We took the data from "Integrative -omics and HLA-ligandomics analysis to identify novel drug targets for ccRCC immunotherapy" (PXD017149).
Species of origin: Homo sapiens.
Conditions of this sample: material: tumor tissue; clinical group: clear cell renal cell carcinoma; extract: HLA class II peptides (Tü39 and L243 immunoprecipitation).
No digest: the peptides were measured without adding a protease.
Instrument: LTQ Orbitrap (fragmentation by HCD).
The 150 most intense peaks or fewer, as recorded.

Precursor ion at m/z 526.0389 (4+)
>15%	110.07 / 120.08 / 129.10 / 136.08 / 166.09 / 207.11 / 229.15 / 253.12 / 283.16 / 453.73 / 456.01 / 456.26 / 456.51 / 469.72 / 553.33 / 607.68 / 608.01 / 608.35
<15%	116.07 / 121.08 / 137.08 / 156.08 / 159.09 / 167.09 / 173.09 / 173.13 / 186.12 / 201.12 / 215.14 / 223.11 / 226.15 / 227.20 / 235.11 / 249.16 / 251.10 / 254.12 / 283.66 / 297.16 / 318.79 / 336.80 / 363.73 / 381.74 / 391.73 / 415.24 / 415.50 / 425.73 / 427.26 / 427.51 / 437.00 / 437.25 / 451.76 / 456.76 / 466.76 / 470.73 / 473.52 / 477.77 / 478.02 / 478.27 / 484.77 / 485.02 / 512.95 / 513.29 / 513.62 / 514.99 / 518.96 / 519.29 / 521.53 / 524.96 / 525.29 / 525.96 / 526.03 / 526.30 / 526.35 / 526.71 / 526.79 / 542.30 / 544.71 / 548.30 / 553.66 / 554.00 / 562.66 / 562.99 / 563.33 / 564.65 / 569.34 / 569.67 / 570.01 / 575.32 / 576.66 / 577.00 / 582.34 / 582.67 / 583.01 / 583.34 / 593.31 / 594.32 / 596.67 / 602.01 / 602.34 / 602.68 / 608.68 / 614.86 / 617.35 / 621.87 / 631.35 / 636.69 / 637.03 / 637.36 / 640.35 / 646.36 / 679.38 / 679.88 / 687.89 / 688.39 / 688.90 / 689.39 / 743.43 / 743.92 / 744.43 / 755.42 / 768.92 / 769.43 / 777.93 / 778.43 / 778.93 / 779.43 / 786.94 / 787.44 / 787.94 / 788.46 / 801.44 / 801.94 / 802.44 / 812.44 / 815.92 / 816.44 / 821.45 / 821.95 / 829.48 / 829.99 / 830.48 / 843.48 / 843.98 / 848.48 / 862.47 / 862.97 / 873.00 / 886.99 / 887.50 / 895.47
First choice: DIRAHFKRLYGKSLYSF (99%)
Modifications: none; Precursor mass error: -0.2 ppm; Protein's organism: Homo sapiens
Interpreted peaks: immonium H 110.07, immonium F 120.08, immonium F 13C 121.08, immonium Y 136.08, immonium Y 13C 137.08, y1 166.09, y1 13C 167.09, GK internal 186.12, a2 201.12, YS-CO internal 223.11, y2-H2O 235.11, YS internal 251.10, y2 253.12, y2 13C 254.12, b5++ 297.16, b7-H2O++ 425.73, b4 456.26, parent-H2O++++ 521.53, b14+++ 562.66, b14+++ 13C 562.99, b14+++ 13C2 563.33, b9++ 569.34, b5 593.31, b5 13C 594.32, b11++ 679.38, b11++ 13C 679.88, b12++ 743.43, b12++ 13C 743.92, b12++ 13C2 744.43, b13-H2O++ 777.93, b13-H2O++ 13C 778.43, b13-H2O++ 13C2 778.93, b13-H2O++ 13C3 779.43, b13++ 786.94, b13++ 13C 787.44, b13++ 13C2 787.94, b14++ 843.48, b14++ 13C 843.98